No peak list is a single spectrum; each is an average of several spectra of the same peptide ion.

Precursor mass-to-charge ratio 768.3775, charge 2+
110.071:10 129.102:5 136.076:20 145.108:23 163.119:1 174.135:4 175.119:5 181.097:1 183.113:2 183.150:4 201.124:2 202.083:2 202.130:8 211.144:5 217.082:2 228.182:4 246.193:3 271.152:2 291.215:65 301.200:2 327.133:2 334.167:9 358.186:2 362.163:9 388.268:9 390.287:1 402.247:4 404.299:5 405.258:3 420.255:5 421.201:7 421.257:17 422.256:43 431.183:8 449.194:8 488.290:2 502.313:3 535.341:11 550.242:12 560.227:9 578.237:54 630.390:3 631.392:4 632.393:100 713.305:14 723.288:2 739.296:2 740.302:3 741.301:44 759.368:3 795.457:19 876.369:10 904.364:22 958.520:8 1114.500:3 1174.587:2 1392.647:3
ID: [iTRAQ4plex]-GC[Carbamidomethyl]SEYYPLMK[iTRAQ4plex]
ID confidence: 99%
Other candidates: none in contention
PTMs: an iTRAQ 4-plex tag on the N-terminus, carbamidomethylation on C2 and an iTRAQ 4-plex tag on K10
Theoretical neutral mass: 1534.7404 Da
Share of listed intensity explained: 83%
Bonds covered: 9 of 9
Peak identities:
110.071 10 ?
129.102 5 ?
136.076 20 Imm-Y
145.108 23 intact tag
163.119 1 ?
174.135 4 a1
175.119 5 ?
181.097 1 ?
183.113 2 ?
183.150 4 internal PL-CO
201.124 2 ?
202.083 2 ?
202.130 8 b1
211.144 5 internal PL
217.082 2 internal SE
228.182 4 ?
246.193 3 ?
271.152 2 ?
291.215 65 y1
301.200 2 ?
327.133 2 internal YY
334.167 9 a2
358.186 2 ?
362.163 9 b2
388.268 9 ?
390.287 1 ?
402.247 4 ?
404.299 5 ?
405.258 3 ?
420.255 5 ?
421.201 7 a3
421.257 17 ?
422.256 43 y2
431.183 8 b3-H2O
449.194 8 b3
488.290 2 ?
502.313 3 ?
535.341 11 y3
550.242 12 a4
560.227 9 b4-H2O
578.237 54 b4
630.390 3 ?
631.392 4 ?
632.393 100 y4
713.305 14 a5
723.288 2 b5-H2O
739.296 2 ?
740.302 3 ?
741.301 44 b5
759.368 3 precursor-H2O^2
795.457 19 y5
876.369 10 a6
904.364 22 b6
958.520 8 y6
1114.500 3 b8
1174.587 2 y8
1392.647 3 ?

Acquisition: Material from Plasmodium falciparum was analysed. Precursor fragmentation: HCD.